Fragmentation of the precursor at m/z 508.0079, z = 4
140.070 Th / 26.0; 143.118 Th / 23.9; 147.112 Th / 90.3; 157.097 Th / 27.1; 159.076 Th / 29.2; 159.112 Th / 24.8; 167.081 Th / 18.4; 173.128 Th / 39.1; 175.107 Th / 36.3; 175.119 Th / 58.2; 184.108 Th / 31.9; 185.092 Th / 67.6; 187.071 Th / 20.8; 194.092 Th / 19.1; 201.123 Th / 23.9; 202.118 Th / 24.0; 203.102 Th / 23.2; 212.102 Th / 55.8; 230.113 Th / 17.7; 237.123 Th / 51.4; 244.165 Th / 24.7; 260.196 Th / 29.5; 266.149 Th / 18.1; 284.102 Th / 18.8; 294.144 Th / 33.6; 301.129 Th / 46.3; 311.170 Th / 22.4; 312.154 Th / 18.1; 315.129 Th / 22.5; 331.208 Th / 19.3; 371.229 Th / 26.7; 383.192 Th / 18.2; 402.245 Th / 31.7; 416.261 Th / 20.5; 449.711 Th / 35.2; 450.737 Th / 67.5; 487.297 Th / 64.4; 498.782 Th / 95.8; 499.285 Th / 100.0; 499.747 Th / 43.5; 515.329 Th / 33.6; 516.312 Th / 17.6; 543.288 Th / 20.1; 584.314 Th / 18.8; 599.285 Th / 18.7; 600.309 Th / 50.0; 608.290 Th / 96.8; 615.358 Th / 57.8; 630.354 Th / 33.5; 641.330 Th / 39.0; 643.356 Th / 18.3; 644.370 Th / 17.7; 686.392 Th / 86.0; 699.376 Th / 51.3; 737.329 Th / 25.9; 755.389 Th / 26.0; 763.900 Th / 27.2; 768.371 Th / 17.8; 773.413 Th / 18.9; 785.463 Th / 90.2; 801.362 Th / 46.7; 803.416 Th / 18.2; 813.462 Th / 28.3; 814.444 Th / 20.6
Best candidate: TTYHEGLRQEPSNQQLK 99%
PTMs: none
Chemical formula: C86H137N27O30
Theoretical neutral mass: 2028.0025 Da
Explained intensity: 28%
Neutral mass: 2028.002 Da
Residues the ladder does not order: Y3-H4, G6-E10, P11-S12
Interpreted peaks:
140.070 Th / 26.0 ?; 143.118 Th / 23.9 ?; 147.112 Th / 90.3 y1+; 157.097 Th / 27.1 ?; 159.076 Th / 29.2 ?; 159.112 Th / 24.8 ?; 167.081 Th / 18.4 ?; 173.128 Th / 39.1 ?; 175.107 Th / 36.3 a2+; 175.119 Th / 58.2 ?; 184.108 Th / 31.9 ?; 185.092 Th / 67.6 b2-H2O+; 187.071 Th / 20.8 ?; 194.092 Th / 19.1 ?; 201.123 Th / 23.9 ?; 202.118 Th / 24.0 ?; 203.102 Th / 23.2 b2+; 212.102 Th / 55.8 ?; 230.113 Th / 17.7 ?; 237.123 Th / 51.4 ?; 244.165 Th / 24.7 ?; 260.196 Th / 29.5 y2+; 266.149 Th / 18.1 ?; 284.102 Th / 18.8 ?; 294.144 Th / 33.6 ?; 301.129 Th / 46.3 ?; 311.170 Th / 22.4 ?; 312.154 Th / 18.1 ?; 315.129 Th / 22.5 ?; 331.208 Th / 19.3 ?; 371.229 Th / 26.7 y3-NH3+; 383.192 Th / 18.2 ?; 402.245 Th / 31.7 ?; 416.261 Th / 20.5 ?; 449.711 Th / 35.2 ?; 450.737 Th / 67.5 ?; 487.297 Th / 64.4 ?; 498.782 Th / 95.8 ?; 499.285 Th / 100.0 y4-NH3+; 499.747 Th / 43.5 ?; 515.329 Th / 33.6 ?; 516.312 Th / 17.6 y4+; 543.288 Th / 20.1 ?; 584.314 Th / 18.8 ?; 599.285 Th / 18.7 b10-H2O++; 600.309 Th / 50.0 ?; 608.290 Th / 96.8 b10++; 615.358 Th / 57.8 ?; 630.354 Th / 33.5 y5+; 641.330 Th / 39.0 ?; 643.356 Th / 18.3 ?; 644.370 Th / 17.7 ?; 686.392 Th / 86.0 ?; 699.376 Th / 51.3 y12++; 737.329 Th / 25.9 ?; 755.389 Th / 26.0 y13-NH3++; 763.900 Th / 27.2 y13++; 768.371 Th / 17.8 ?; 773.413 Th / 18.9 ?; 785.463 Th / 90.2 ?; 801.362 Th / 46.7 ?; 803.416 Th / 18.2 ?; 813.462 Th / 28.3 ?; 814.444 Th / 20.6 y7+

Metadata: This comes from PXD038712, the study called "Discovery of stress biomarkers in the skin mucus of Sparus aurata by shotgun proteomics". Derived from Sparus aurata. Sample conditions: material: skin mucus; treatment: hypoxia. The proteins had been digested by trypsin. MS used: Q Exactive.